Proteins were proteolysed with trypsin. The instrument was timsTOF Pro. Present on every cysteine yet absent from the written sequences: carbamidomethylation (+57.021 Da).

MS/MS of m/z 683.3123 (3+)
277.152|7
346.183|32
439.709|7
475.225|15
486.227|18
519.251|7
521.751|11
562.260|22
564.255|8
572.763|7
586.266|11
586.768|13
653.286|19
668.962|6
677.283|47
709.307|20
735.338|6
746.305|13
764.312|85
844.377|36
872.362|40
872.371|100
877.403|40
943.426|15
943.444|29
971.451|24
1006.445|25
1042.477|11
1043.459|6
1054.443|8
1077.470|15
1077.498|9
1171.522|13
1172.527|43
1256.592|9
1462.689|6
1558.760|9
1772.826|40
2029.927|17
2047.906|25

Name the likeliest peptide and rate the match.
THVGPCGYVAEISDSEGNR [99%]

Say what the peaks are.
b8 at 872.371, y7 at 764.312, y6 at 677.283, y8 at 877.403, a8 at 844.377, y3 at 346.183, a9 at 943.444, parent at 2047.906, y9 at 1006.445, b9 at 971.451, y5 at 562.260, b7 at 709.307, b9^2 at 486.227, y4 at 475.225, y10 at 1077.470, b11 at 1171.522, b11^2 13C at 586.768, y7-H2O at 746.305, b10^2 at 521.751, b11^2 at 586.266, b10 at 1042.477

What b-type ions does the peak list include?
b7, b8, b9, b10 and b11.

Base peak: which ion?
That peak, m/z 872.371, is b8: the first 8 residues (THVGPCGY), charge 1+.

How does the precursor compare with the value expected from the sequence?
Referenced to the computed m/z of 683.3094, the error is +4.2 ppm.

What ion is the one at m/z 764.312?
That's y7 at m/z 764.312, in other words the last 7 residues (SDSEGNR), charge 1+.